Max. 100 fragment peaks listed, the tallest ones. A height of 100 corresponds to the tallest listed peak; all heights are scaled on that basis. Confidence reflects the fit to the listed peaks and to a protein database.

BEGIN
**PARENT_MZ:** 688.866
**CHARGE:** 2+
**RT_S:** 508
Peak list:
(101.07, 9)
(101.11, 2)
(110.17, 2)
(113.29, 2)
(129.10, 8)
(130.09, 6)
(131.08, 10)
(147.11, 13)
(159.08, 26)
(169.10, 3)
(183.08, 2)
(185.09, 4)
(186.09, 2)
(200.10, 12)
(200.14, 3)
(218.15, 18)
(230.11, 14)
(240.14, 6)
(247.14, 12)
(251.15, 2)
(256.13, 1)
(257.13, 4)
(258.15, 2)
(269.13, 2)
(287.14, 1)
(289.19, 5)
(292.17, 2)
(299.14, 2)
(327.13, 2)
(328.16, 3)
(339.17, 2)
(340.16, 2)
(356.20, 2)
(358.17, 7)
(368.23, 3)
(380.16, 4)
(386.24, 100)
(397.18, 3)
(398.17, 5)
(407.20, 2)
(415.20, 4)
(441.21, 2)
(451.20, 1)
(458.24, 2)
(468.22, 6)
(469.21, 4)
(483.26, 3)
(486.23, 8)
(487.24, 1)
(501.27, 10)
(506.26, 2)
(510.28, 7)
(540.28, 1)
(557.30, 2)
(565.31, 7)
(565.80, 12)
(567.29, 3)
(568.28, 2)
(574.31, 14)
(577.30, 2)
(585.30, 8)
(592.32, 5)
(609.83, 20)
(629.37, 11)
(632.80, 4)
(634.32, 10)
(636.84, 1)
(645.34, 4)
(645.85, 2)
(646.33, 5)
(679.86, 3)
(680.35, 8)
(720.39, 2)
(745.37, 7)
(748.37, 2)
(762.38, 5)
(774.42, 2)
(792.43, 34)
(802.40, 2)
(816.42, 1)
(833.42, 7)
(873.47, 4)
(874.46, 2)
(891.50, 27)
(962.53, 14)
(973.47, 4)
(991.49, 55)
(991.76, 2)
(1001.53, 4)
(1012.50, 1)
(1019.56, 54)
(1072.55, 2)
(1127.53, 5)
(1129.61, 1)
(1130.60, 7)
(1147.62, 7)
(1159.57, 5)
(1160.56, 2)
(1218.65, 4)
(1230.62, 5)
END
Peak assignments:
147.11,y1
218.15,y2
289.19,y3
386.24,y4
501.27,y5
629.37,y6
792.43,y7
891.50,y8
962.53,y9
1019.56,y10
510.28,y10 2+
1147.62,y11
574.31,y11 2+
1218.65,y12
609.83,y12 2+
159.08,b2
230.11,b3
358.17,b4
415.20,b5
486.23,b6
585.30,b7
748.37,b8
991.49,b10
1159.57,b12
1230.62,b13
129.10,y1-H2O
130.09,y1-NH3
200.14,y2-H2O
368.23,y4-H2O
483.26,y5-H2O
774.42,y7-H2O
1129.61,y11-H2O
1130.60,y11-NH3
565.31,y11-H2O 2+
565.80,y11-NH3 2+
636.84,y13-NH3 2+
340.16,b4-H2O
397.18,b5-H2O
398.17,b5-NH3
468.22,b6-H2O
469.21,b6-NH3
567.29,b7-H2O
568.28,b7-NH3
973.47,b10-H2O
487.24,b10-H2O 2+
131.08,a2
458.24,a6
679.86,p-H2O 2+
680.35,p-NH3 2+
169.10,internal PA
186.09,internal QG
200.10,internal AQ
240.14,internal PAA
257.13,internal AQG
292.17,internal YK
328.16,internal AAQG
356.20,internal QGAV
407.20,internal YKD
101.07,immonium Q
101.11,immonium K
Top candidate: SAAQGAVYKDPAAK, probability 0.99
Modifications: none | Molecular formula: C60H97N17O20 | Calculated monoisotopic mass: 1375.7096 Da | Explained intensity: 83% | Bonds covered: 12 of 13 | Observed mass: 1375.717 Da | Order not shown by the fragments: S1-A2

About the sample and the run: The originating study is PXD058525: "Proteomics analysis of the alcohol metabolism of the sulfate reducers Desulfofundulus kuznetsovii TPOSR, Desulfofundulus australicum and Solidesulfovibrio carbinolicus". Recorded for this sample: material: cells; genotype: wild type; treatment: electron donor: ethanol; dose: 20 mM; medium: sulfate basal medium with cobalt and vitamin B12; time: mid-exponential phase. The proteins underwent trypsin digestion. The peptide ions were fragmented by HCD; the mass spectrometer was Orbitrap Exploris 480.